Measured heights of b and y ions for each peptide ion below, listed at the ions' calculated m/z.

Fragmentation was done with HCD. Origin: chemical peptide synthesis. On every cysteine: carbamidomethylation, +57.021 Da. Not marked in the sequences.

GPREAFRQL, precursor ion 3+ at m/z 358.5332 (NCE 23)
132.10;11 "y1"
155.08;3 "b2"
156.09;2 "b3(2+)"
220.62;6 "b4(2+)"
256.13;15 "b5(2+)"
260.16;1 "y2"
282.17;3 "y4(2+)"
311.18;4 "b3"
329.67;2 "b6(2+)"
382.21;1 "y6(2+)"
407.72;45 "b7(2+)"
416.26;42 "y3"
440.23;12 "b4"
460.26;27 "y7(2+)"
471.75;100 "b8(2+)"
508.79;16 "y8(2+)"
511.26;24 "b5"
563.33;52 "y4"
634.37;8 "y5"
658.33;2 "b6"

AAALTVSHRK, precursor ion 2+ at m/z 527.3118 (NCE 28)
143.08;1 "b2"
147.11;3 "y1"
214.12;5 "b3"
420.76;4 "y7(2+)"
456.27;5 "y8(2+)"
491.79;2 "y9(2+)"
527.32;100 "b6"
626.37;4 "y5"
727.42;7 "y6"
840.51;1 "y7"
911.54;1 "y8"

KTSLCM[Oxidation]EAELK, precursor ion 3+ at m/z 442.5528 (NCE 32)
147.11;100 "y1"
230.15;28 "b2"
260.20;98 "y2"
317.18;13 "b3"
389.24;19 "y3"
430.27;72 "b4"
448.70;13 "y7(2+)"
460.28;66 "y4"
589.32;70 "y5"
590.30;47 "b5"
736.35;62 "y6"
737.33;25 "b6"

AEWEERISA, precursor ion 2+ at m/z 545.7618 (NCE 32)
177.09;14 "y2"
201.09;27 "b2"
387.17;2 "b3"
401.18;3 "b6(2+)"
445.72;8 "y7(2+)"
446.27;11 "y4"
516.21;1 "b4"
575.31;46 "y5"
704.36;72 "y6"
801.35;16 "b6"
890.44;100 "y7"
914.44;4 "b7"
1001.47;5 "b8"
1019.48;4 "y8"

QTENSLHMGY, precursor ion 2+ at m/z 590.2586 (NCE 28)
182.08;57 "y1"
230.11;26 "b2"
239.10;48 "y2"
359.16;5 "b3"
370.14;44 "y3"
405.69;12 "b7(2+)"
471.21;5 "b8(2+)"
473.20;3 "b4"
475.71;6 "y8(2+)"
499.72;16 "b9(2+)"
507.20;100 "y4"
560.23;3 "b5"
620.29;47 "y5"
673.32;2 "b6"
707.32;74 "y6"
810.37;8 "b7"
821.36;65 "y7"
941.41;2 "b8"
950.40;55 "y8"
998.44;2 "b9"
1051.45;23 "y9"

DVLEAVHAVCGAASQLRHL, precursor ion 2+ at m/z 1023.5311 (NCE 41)
132.10;2 "y1"
215.10;100 "b2"
269.16;37 "y2"
328.19;69 "b3"
425.26;14 "y3"
457.23;65 "b4"
528.27;61 "b5"
538.35;8 "y4"
627.33;15 "b6"
666.40;8 "y5"
710.37;14 "y13(2+)"
753.44;12 "y6"
764.39;22 "b7"
824.47;12 "y7"
835.43;14 "b8"
895.51;6 "y8"
934.50;4 "b9"
952.53;31 "y9"
1094.53;4 "b10"
1112.56;57 "y10"
1211.63;54 "y11"
1282.67;60 "y12"
1419.73;29 "y13"
1518.80;4 "y14"
1589.83;4 "y15"

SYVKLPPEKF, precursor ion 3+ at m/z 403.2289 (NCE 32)
166.09;23 "y1"
251.10;30 "b2"
294.18;48 "y2"
309.17;14 "y5(2+)"
350.17;8 "b3"
423.22;7 "y3"
429.76;1 "y7(2+)"
478.27;4 "b4"
520.28;44 "y4"
591.35;24 "b5"
617.33;100 "y5"
730.41;11 "y6"
858.51;1 "y7"

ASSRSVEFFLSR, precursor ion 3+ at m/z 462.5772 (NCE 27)
159.08;10 "b2"
175.12;10 "y1"
188.12;3 "y3(2+)"
245.12;5 "b5(2+)"
261.66;13 "y4(2+)"
262.15;40 "y2"
294.66;3 "b6(2+)"
335.19;8 "y5(2+)"
359.18;9 "b7(2+)"
375.24;100 "y3"
402.21;2 "b4"
432.71;4 "b8(2+)"
489.24;5 "b5"
492.76;2 "y8(2+)"
506.25;1 "b9(2+)"
522.30;94 "y4"
570.81;3 "y9(2+)"
588.31;27 "b6"
614.33;65 "y10(2+)"
657.84;60 "y11(2+)"
669.37;64 "y5"
717.35;78 "b7"
798.41;14 "y6"
864.42;33 "b8"
984.51;1 "y8"
1011.49;7 "b9"

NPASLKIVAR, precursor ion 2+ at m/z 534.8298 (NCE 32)
175.12;8 "y1"
212.10;26 "b2"
246.16;6 "y2"
283.14;14 "b3"
345.22;11 "y3"
370.17;7 "b4"
393.76;6 "y7(2+)"
429.28;17 "y8(2+)"
458.31;29 "y4"
477.81;100 "y9(2+)"
586.40;30 "y5"
699.49;21 "y6"
724.44;3 "b7"
786.52;64 "y7"
857.56;27 "y8"
954.61;3 "y9"